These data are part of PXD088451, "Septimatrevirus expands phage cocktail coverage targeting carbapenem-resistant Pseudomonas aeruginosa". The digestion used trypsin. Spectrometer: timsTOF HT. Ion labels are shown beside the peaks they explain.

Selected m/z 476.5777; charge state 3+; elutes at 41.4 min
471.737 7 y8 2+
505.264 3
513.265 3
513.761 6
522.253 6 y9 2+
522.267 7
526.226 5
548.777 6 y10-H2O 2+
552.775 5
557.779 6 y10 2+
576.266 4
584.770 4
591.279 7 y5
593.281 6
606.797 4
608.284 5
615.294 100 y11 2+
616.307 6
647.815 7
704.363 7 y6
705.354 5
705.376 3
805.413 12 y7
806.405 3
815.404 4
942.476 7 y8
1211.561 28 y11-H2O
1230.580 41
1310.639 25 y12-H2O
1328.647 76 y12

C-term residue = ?
Residue: arginine (R).

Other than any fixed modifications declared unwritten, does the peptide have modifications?
Nope.

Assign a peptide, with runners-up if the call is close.
VVDATHTLDEATR
Conf.: 0.99
Not ruled out: nothing close

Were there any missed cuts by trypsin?
No site was missed.